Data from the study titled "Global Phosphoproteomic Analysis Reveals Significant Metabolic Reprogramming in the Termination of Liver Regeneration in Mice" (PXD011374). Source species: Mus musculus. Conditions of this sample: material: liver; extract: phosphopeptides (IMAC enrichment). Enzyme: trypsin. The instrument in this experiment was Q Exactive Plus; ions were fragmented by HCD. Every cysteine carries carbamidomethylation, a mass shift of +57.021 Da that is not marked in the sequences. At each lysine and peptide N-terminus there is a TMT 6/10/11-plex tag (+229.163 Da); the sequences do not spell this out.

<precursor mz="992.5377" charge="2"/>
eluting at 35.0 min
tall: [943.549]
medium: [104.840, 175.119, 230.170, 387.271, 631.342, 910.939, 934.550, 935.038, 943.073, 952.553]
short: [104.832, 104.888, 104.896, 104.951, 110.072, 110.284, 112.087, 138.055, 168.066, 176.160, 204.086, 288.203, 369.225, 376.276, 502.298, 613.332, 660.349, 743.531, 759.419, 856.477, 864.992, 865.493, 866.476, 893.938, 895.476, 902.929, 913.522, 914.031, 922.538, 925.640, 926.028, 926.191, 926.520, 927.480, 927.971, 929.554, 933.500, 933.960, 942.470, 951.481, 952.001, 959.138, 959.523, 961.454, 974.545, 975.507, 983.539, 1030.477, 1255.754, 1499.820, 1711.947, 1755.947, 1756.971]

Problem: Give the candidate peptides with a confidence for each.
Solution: KRLS(ph)QSDEDVIR [0.95]

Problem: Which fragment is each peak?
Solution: 112.09 -> imm(R-NH3), 175.12 -> y1, 230.17 -> cleaved tag, 288.20 -> y2, 387.27 -> y3, 502.30 -> y4, 613.33 -> y5-H2O, 631.34 -> y5, 743.53 -> b2, 925.64 -> b4-H3PO4, 943.55 -> precursor-H3PO4++, 961.45 -> y8, 983.54 -> precursor-H2O++, 1030.48 -> y9-H3PO4, 1255.75 -> b7-H3PO4, 1499.82 -> b9-H3PO4